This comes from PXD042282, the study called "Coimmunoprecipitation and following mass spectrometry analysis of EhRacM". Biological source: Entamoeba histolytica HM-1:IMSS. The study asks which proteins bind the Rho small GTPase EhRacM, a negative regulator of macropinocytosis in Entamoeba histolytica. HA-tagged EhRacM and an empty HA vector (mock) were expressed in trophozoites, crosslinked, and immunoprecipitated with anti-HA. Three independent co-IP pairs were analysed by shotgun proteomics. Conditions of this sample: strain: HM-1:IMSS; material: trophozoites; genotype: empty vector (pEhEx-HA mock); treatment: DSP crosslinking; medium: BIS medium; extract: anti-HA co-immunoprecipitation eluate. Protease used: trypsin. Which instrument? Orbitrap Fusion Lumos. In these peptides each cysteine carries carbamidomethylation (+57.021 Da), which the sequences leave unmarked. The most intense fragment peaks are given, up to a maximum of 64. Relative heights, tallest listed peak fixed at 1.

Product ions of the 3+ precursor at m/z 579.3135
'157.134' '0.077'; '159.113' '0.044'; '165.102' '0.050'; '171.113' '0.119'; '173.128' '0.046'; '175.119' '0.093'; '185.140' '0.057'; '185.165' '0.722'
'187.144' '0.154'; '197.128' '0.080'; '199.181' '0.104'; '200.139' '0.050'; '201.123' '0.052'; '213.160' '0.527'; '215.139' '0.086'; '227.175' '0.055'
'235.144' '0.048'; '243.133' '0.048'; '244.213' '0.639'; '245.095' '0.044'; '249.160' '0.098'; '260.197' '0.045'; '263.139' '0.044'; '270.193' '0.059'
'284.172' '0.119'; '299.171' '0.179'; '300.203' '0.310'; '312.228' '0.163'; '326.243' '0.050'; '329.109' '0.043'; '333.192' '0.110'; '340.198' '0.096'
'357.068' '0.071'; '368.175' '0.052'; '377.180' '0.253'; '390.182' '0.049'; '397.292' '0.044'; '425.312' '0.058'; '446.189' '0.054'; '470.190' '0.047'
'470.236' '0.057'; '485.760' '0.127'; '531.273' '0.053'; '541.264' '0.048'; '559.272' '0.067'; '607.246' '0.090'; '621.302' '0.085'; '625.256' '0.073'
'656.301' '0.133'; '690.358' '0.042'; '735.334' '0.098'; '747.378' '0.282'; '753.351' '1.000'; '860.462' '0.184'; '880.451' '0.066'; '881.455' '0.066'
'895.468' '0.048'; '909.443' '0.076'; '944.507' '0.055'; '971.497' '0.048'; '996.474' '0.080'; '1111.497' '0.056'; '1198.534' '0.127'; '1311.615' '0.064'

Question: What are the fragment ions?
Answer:
int. LS-CO: 173.128
a2: 185.165
int. VP: 197.128
int. IL-CO: 199.181
int. LS: 201.123
b2: 213.160
int. IL: 227.175
y2: 284.172
b3: 312.228
int. VIL: 326.243
y7-H2O++: 368.175
y7++: 377.180
b4: 425.312
int. PGEGE: 470.190
y4: 470.236
int. PGEGEH: 607.246
y6: 656.301
y7: 753.351
y9: 909.443
y10: 996.474
y11: 1111.497
y12: 1198.534
y13: 1311.615

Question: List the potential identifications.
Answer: LVVILSDSGVPGEGEHK
Probability correct: 99%

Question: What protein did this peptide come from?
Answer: 5'-3' exoribonuclease (EHI_133330, C4MB40), residues 213 to 229 (other genes whose proteins hold it: 1).